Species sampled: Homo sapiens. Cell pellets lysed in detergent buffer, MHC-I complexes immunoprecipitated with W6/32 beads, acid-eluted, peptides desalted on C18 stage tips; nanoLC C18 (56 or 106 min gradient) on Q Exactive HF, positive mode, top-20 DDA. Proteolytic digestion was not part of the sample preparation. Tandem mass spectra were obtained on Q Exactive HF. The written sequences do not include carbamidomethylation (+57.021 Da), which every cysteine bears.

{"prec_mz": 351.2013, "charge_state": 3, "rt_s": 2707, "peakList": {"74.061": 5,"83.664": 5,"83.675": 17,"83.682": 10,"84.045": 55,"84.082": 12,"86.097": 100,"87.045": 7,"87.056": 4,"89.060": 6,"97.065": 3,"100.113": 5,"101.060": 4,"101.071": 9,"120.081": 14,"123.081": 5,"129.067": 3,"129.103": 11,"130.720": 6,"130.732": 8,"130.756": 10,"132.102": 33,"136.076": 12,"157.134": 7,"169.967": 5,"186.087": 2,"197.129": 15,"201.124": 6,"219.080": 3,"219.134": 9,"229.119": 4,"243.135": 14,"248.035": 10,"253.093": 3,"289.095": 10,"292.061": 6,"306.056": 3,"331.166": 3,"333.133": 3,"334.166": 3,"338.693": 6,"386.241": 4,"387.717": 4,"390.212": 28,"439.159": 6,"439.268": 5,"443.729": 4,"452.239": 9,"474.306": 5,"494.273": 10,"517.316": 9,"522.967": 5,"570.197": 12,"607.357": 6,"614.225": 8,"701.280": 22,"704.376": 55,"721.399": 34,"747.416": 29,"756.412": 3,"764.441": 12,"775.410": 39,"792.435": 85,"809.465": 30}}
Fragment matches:
84.045 → immonium Q-NH3
84.082 → immonium K-NH3
86.097 → immonium L/I
87.056 → immonium N
101.071 → immonium Q
132.102 → y1
186.087 → internal NA
201.124 → internal DI-CO
229.119 → internal DI
243.135 → y2-NH3
253.093 → internal HD
387.717 → b7-H2O^2
452.239 → b8-NH3^2
494.273 → b4
607.357 → b5
704.376 → b6-NH3
721.399 → b6
764.441 → a7
775.410 → b7-NH3
792.435 → b7
Interpretation: KLHDINAQL, low, 60% / VEKHLNAQL, very low, 35%
More than one sequence is compatible with the scan.
Neutral mass: 1050.582 Da